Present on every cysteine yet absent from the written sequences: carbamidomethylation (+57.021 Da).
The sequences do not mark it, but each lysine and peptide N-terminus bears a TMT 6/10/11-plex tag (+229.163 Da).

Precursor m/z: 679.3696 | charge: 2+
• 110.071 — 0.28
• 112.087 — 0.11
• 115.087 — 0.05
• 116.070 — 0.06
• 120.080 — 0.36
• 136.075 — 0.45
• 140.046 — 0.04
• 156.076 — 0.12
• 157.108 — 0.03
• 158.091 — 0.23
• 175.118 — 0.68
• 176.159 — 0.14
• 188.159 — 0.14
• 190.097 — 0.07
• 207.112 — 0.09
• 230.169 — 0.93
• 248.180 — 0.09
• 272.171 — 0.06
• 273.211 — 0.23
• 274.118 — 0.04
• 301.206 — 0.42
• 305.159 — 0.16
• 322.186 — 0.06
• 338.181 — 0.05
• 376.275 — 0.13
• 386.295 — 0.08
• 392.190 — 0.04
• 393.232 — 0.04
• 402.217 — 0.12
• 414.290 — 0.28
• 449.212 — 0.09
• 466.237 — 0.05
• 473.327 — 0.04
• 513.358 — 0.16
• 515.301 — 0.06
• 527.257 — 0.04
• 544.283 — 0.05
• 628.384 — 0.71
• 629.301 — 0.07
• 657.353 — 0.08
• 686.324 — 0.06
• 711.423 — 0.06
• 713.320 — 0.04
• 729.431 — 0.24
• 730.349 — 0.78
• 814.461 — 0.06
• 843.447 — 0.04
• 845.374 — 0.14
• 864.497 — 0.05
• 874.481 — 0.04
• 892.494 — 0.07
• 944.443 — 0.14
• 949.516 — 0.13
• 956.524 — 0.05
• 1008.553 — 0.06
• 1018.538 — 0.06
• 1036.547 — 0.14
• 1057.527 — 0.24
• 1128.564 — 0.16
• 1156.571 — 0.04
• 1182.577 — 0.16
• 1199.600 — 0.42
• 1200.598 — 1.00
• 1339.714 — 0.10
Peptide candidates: {"ALVDTYGSFR": "99%"}
Mods: only the fixed ones; Formula: C59[13C]4H97N14[15N]O18; Theoretical neutral mass: 1356.7241 Da; Bond coverage: 9 of 9; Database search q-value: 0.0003; Species: Nematostella vectensis; Neutral mass: 1356.725 Da; Order not fixed by the main ion series: none
Peak identities:
ion	m/z
y1	175.118
y2	322.186
y4	466.237
y5	629.301
y6	730.349
y7	845.374
y8	944.443
y9	1057.527
b1	301.206
b2	414.290
b3	513.358
b4	628.384
b5	729.431
b6	892.494
b7	949.516
b8	1036.547
y1-H2O	157.108
y1-NH3	158.091
y2-NH3	305.159
y3-NH3	392.190
y4-NH3	449.212
y6-NH3	713.320
b5-H2O	711.423
b6-H2O	874.481
b8-H2O	1018.538
a1	273.211
a2	386.295
a6	864.497
a8	1008.553
R-NH3 immonium	112.087
F immonium	120.080
Y immonium	136.075
cleaved tag	230.169

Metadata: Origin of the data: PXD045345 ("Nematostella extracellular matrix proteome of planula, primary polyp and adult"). Sampled organism(s): Nematostella vectensis. enzyme=trypsin. The mass spectrometer was Q Exactive.